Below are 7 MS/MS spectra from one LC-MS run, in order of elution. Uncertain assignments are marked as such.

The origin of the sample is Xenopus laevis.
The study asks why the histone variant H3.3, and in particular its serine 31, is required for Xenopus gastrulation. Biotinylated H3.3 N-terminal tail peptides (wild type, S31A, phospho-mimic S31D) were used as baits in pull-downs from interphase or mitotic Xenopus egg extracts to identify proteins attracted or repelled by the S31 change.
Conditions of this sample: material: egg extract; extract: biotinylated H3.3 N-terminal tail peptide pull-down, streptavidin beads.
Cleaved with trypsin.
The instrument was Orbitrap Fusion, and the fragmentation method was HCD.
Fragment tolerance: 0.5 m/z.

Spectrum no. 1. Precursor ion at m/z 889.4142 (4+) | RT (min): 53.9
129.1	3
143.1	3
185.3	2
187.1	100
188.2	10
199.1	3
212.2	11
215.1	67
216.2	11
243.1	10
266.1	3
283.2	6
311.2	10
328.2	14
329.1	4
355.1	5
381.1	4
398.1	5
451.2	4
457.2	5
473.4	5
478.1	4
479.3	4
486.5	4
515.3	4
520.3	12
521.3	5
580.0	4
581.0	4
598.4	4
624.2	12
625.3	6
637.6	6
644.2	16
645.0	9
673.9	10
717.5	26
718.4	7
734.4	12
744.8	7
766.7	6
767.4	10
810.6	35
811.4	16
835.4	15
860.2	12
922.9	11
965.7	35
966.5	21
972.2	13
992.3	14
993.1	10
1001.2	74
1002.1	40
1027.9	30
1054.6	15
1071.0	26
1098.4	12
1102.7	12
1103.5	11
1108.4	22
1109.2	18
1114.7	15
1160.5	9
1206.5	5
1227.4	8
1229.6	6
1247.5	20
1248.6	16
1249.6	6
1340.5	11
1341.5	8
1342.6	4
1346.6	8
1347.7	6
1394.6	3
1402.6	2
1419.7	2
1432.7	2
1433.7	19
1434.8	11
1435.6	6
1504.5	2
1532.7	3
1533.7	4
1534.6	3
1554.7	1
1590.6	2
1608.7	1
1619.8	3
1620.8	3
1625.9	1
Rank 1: TLLEGEESRMSGEC(diox)APNVSVSVSTSHTTISGGGSR, 75% or TLLEGEESRM(diox)SGECAPNVSVSVSTSHTTISGGGSR, 10%
The site of the modification is ambiguous.
Protein match: Keratin, type II cytoskeletal 1 (KRT1, P04264) | Residues: 484-518
Labelled peaks, assuming the first:
y6: 520.3
y8: 734.4
y9: 835.4
y12: 1160.5
y13: 1247.5
y13^2: 624.2
y14: 1346.6
y14^2: 673.9
y15: 1433.7
y15^2: 717.5
y16: 1532.7
y17: 1619.8
y17^2: 810.6
y18^2: 860.2
y20^2: 965.7
y20^3: 644.2
y21^2: 1001.2
b2: 215.1
b3: 328.2
b4: 457.2
b14: 1554.7
y13-H2O: 1229.6
b3-NH3: 311.2
a2: 187.1
y6+i: 521.3
y14+i: 1347.7
y15+i: 1434.8
y16+i: 1533.7
y17+i: 1620.8

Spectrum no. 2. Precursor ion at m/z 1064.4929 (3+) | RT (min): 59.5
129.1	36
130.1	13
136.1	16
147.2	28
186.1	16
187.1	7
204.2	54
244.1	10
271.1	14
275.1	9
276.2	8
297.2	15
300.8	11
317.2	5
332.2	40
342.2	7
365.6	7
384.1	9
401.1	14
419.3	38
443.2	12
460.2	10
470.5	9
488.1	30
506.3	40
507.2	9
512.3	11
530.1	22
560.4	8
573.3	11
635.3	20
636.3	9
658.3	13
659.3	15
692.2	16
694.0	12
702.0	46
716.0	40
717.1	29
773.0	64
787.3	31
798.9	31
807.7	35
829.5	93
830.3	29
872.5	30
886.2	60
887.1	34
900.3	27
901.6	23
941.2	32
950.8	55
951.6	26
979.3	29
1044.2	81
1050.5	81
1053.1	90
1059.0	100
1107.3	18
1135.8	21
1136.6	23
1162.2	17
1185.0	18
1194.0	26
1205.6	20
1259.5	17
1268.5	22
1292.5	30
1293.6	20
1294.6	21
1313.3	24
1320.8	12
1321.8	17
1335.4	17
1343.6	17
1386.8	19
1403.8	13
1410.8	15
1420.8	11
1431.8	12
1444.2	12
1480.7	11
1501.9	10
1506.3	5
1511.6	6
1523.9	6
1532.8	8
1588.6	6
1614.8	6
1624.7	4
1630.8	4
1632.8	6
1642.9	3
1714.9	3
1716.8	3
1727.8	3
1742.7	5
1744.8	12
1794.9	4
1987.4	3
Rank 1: MRLEKEIETYHNLLEGGQEDFESSGAGK and an aluminium ion in place of three protons (+23.958 Da), position not fixed by the fragments, 90%
Protein match: Keratin, type I cytoskeletal 9 (KRT9, P35527) | Residues: 445-472
Labelled peaks:
y1: 147.2
y2: 204.2
y3: 275.1
y4: 332.2
y5: 419.3
y6: 506.3
y7: 635.3
y10: 1050.5
y13: 1292.5
b5: 658.3
b6: 787.3
b11^2: 716.0
b12^2: 773.0
b13^2: 829.5
b14^2: 886.2
b15^2: 950.8
b16^2: 979.3
b20^2: 1205.6
b22^2: 1343.6
y1-H2O: 129.1
y2-H2O: 186.1
y16-NH3: 1630.8
y17-NH3: 1744.8
y22-H2O^2: 1194.0
b2-NH3: 271.1
b4-H2O: 512.3
b3 or y5-H2O: 401.1
a7 or y17-H2O^2: 872.5
imm. Y: 136.1
y6+i: 507.2
y7+i: 636.3

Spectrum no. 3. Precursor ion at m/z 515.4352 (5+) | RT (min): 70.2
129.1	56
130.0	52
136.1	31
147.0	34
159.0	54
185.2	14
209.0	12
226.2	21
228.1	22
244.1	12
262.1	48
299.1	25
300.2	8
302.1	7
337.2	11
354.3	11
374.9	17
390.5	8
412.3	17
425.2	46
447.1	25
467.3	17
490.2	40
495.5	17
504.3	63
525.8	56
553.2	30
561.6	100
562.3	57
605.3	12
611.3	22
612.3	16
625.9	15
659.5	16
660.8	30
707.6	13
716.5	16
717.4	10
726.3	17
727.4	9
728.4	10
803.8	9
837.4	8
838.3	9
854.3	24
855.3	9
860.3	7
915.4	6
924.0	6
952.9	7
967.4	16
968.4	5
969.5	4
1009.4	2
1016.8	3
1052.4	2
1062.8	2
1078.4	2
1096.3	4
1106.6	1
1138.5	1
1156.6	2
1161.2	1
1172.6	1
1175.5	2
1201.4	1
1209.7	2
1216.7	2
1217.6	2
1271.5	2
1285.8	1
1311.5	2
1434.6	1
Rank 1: unidentified

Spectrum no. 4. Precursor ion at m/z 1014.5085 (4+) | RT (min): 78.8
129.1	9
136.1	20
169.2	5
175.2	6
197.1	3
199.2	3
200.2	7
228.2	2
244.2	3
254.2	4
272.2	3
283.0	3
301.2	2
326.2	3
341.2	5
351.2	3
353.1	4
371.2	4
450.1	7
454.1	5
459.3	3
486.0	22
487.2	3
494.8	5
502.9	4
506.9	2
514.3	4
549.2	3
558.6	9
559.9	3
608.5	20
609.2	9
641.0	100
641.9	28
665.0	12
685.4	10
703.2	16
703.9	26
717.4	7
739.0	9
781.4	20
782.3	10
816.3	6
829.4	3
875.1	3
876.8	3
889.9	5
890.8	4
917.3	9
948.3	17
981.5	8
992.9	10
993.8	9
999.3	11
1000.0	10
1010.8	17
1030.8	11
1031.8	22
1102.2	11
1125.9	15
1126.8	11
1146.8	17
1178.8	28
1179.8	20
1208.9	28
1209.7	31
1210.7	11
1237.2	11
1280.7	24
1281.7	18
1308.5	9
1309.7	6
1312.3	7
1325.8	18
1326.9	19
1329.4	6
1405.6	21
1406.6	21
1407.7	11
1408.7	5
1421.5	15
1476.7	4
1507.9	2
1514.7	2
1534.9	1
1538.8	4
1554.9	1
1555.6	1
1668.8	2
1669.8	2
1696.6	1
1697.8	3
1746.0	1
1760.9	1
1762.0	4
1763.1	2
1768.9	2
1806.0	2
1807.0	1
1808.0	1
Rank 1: ATRANVSEAVIEPQ(deam)LQFQESCEIAETEVPEVPASKPR isolated at M+1, 15% or ATRANVSEAVIEPQLQFQ(deam)ESCEIAETEVPEVPASKPR isolated at M+1, 10% or ATRANVSEAVIEPQLQ(deam)FQESCEIAETEVPEVPASKPR isolated at M+1, 10%
Labelled peaks, assuming the first:
y1: 175.2
y2: 272.2
y4^2: 244.2
b5: 514.3
b8: 829.4
b18^2: 992.9
b24^2: 1308.5
y2-H2O: 254.2
y32-H2O^2: 1762.0
a3: 301.2
b10-H2O or y26^3: 981.5

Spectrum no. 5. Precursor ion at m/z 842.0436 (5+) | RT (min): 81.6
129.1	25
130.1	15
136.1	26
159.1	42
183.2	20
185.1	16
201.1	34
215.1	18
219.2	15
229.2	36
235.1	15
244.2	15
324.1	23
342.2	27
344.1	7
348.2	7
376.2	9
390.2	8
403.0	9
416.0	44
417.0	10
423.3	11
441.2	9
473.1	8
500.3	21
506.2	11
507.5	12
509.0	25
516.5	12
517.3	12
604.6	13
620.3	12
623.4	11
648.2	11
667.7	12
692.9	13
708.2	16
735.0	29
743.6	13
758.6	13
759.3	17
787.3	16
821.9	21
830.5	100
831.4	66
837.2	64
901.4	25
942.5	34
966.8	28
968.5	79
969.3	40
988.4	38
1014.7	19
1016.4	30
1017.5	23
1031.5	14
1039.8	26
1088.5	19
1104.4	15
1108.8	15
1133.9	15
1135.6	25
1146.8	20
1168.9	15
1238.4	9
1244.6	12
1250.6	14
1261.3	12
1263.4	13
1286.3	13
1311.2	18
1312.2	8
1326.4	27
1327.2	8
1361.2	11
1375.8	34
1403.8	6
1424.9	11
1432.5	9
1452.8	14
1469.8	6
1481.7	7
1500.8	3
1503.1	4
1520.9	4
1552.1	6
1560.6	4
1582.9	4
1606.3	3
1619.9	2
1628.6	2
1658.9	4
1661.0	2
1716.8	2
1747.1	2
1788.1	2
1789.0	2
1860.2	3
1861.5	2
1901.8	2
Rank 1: EVIVYVDDQNKPPLGEGLNRPAQVTLDEVWPIDKTTR isolated at M+1, 65% or EVIVYVDDQNKPPLGEGLN(deam)RPAQVTLDEVWPIDKTTR, 10% or EVIVYVDDQNKPPLGEGLNRPAQ(deam)VTLDEVWPIDKTTR, 10%
The 1 Da shift has two readings: isotope or deamidation.
Protein match: Nuclear pore complex protein Nup98-Nup96 (nup98l.L, A0A8J1MAR3) | Residues: 783-819
Labelled peaks, assuming the first:
y5: 620.3
y7: 830.5
y7^2: 416.0
y8: 1016.4
y8^2: 509.0
y10: 1244.6
y14^2: 837.2
y26^3: 968.5
b2: 229.2
b3: 342.2
b4: 441.2
b27^2: 1481.7
b3-H2O: 324.1
b4-H2O: 423.3
a2: 201.1
a13: 1469.8
a14: 1582.9
imm. Y: 136.1
imm. W: 159.1
y7+i: 831.4
y8+i: 1017.5

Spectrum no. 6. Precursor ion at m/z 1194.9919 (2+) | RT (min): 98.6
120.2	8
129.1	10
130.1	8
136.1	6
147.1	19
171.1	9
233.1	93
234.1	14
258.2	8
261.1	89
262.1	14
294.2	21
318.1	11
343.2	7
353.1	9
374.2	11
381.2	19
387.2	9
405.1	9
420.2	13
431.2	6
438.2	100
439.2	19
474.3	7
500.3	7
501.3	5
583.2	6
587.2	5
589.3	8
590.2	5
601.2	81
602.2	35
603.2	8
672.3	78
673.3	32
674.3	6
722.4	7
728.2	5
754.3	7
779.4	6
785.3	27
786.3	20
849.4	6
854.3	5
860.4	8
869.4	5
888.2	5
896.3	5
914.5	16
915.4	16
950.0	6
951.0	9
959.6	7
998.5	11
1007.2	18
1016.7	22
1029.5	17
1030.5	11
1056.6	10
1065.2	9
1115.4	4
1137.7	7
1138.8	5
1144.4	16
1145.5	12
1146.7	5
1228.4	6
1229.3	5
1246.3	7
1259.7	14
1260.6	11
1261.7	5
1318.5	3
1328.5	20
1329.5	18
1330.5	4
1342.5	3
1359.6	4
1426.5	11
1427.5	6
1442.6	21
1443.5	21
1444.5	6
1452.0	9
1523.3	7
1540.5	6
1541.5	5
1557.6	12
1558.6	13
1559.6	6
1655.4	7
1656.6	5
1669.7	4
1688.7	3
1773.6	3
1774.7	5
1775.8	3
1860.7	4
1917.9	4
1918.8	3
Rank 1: FILGSSEDNS(ph)DDDELAYGSFK, 98%
Formula: C100H146N23O43P | Protein match: acetyl-CoA carboxylase (LOC108715603, A0A1L8HZX3) | Residues: 128-148 | Order taken from the database: F1-I2, S5-E7
Labelled peaks:
y1: 147.1
y2: 294.2
y3: 381.2
y4: 438.2
y5: 601.2
y6: 672.3
y7: 785.3
y8: 914.5
y9: 1029.5
y10: 1144.4
y11: 1259.7
y12: 1426.5
y13: 1540.5
y14: 1655.4
y19^2: 1065.2
b2: 261.1
b3: 374.2
b4: 431.2
b8: 849.4
y1-H2O: 129.1
y4-H2O: 420.2
y5-H2O: 583.2
y8-H2O: 896.3
y12-H3PO4: 1328.5
y13-H3PO4: 1442.6
y14-H3PO4: 1557.6
y14-H3PO4^2: 779.4
y16-H3PO4: 1773.6
y17-H3PO4: 1860.7
b5-H2O: 500.3
b6-H2O: 587.2
b11-NH3: 1228.4
b12-H2O: 1342.5
a2: 233.1
imm. Y: 136.1
y4+i: 439.2
y5+i: 602.2
y6+i: 673.3
y9+i: 1030.5
y10+i: 1145.5
b11-NH3+i: 1229.3
y11+i: 1260.6
y12-H3PO4+i: 1329.5
y12+i: 1427.5
y13-H3PO4+i: 1443.5
y13+i: 1541.5
y14-H3PO4+i: 1558.6
y14+i: 1656.6

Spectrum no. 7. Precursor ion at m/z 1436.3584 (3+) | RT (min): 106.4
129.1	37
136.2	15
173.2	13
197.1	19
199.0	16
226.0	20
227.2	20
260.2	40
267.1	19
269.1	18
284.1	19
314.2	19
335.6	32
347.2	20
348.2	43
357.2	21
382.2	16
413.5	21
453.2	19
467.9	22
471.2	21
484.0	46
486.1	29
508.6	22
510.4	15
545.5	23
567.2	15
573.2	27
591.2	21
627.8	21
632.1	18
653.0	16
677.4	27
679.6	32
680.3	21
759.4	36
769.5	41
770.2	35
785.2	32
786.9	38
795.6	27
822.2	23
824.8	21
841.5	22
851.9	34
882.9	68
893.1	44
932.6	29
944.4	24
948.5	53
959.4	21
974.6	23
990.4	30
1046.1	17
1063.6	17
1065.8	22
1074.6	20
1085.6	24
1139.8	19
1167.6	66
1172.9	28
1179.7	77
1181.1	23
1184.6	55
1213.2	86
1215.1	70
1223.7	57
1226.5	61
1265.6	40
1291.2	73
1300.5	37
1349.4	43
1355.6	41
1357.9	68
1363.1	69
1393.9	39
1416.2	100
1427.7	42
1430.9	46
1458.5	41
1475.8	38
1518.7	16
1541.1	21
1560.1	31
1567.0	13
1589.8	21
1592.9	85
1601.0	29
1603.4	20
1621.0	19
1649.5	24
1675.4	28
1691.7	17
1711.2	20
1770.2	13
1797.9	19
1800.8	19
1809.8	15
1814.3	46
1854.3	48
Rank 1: KSDLFQ(deam)DDLYPDTAGPDAPIEAEDWFDGKNADPVLISLK, 80%
Labelled peaks:
y2: 260.2
y3: 347.2
y7: 769.5
y12^2: 627.8
y15^2: 851.9
y22^2: 1215.1
y25^2: 1349.4
y29^2: 1541.1
y38^3: 1393.9
b5: 591.2
b9: 1063.6
b10: 1226.5
b16^2: 882.9
b22^2: 1181.1
b32^2: 1770.2
y1-H2O: 129.1
y16-NH3: 1800.8
b2-NH3: 199.0
b3-NH3: 314.2
y5 or b5-H2O: 573.2
imm. Y: 136.2